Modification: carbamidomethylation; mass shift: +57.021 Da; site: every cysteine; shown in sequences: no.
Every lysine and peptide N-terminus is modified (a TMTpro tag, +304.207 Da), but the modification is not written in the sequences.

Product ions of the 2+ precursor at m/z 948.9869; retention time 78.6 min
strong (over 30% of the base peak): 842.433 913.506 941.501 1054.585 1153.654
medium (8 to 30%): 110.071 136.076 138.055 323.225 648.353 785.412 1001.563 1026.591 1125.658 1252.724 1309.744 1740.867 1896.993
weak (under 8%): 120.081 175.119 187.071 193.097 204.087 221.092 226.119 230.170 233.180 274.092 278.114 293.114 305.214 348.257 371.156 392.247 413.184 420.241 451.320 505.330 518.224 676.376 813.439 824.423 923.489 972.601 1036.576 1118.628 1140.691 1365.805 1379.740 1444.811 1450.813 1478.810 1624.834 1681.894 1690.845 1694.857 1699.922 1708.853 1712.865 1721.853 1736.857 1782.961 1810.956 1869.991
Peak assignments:
immonium H 110.071
immonium Y 136.076
y(2)-H2O 187.071
int. GY-CO 193.097
int. GY 221.092
int. GYG 278.114
int. YE 293.114
intact tag 305.214
a(1) 392.247
b(1) 420.241
a(2) 505.330
b(3) 648.353
b(4) 785.412
b(5)-H2O 824.423
b(5) 842.433
a(6) 913.506
b(6)-H2O 923.489
b(6) 941.501
a(7) 1026.591
b(7)-H2O 1036.576
b(7) 1054.585
a(8) 1125.658
b(8) 1153.654
b(9) 1252.724
b(10) 1309.744
Proposed sequence: DLDHGVLVVGYGYEG (0.99)
Modified residues: only the fixed ones | Matched intensity: 72% | Bond coverage: 9 of 14 | Source protein: Procathepsin L (Ctsl, P07154) | Species: Rattus norvegicus | Order not fixed by the main ion series: L2-D3, Y11-G15

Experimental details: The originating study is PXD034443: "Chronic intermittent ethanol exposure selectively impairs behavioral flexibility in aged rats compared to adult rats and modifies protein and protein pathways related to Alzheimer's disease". Material from Rattus norvegicus was analysed. Enzymatic digestion was performed using trypsin. Data acquired on Q Exactive HF.